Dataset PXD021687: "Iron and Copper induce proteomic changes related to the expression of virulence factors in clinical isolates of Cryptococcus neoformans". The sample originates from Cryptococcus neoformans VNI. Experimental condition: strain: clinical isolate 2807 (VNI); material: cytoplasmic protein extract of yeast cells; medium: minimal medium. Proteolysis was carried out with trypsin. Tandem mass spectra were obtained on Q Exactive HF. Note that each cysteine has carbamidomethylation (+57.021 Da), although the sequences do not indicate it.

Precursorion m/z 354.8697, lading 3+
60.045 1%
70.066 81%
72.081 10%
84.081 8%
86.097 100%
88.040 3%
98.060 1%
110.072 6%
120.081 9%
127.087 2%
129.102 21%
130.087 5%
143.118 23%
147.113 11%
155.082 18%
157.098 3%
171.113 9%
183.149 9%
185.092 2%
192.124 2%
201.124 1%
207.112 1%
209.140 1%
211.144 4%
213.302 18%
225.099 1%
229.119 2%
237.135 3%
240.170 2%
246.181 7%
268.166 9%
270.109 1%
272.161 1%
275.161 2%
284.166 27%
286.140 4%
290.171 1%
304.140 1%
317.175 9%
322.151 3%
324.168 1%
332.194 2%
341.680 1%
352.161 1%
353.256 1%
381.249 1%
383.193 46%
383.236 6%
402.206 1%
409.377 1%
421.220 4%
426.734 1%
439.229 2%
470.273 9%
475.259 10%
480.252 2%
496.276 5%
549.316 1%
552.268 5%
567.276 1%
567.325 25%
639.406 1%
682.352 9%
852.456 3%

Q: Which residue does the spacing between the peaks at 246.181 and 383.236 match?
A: The gap amounts to 137.055; the matching residue is histidine (H) at residue mass 137.059.

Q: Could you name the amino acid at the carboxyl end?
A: That is lysine (K).

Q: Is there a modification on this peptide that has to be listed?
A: No, nothing to report.

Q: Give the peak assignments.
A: [(60.045, "S immonium"), (70.066, "P immonium"), (72.081, "V immonium"), (84.081, "K-NH3 immonium"), (86.097, "L/I immonium"), (88.040, "D immonium"), (110.072, "H immonium"), (127.087, "int PG-CO"), (129.102, "y1-H2O"), (130.087, "y1-NH3"), (143.118, "int GI-CO"), (147.113, "y1"), (155.082, "int PG"), (157.098, "int PS-CO"), (171.113, "int GI"), (183.149, "a2"), (185.092, "int PS"), (192.124, "y3++"), (201.124, "int ID-CO"), (209.140, "int HV-CO"), (211.144, "b2"), (225.099, "int SH"), (229.119, "int ID"), (237.135, "int HV"), (240.170, "a3"), (246.181, "y2"), (268.166, "b3"), (275.161, "y5-H2O++"), (284.166, "y5++"), (286.140, "int GID"), (304.140, "int PSH-H2O"), (317.175, "y9+++"), (322.151, "int PSH"), (324.168, "int SHV"), (341.680, "y6++"), (353.256, "a4"), (381.249, "b4"), (383.193, "int PGID"), (383.236, "y3"), (421.220, "int PSHV"), (426.734, "y8++"), (470.273, "y4"), (475.259, "y9++"), (496.276, "b5"), (549.316, "y5-H2O"), (567.276, "int PGIDPS"), (567.325, "y5"), (682.352, "y6"), (852.456, "y8")]

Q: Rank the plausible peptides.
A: LPGIDPSHVK (near certain)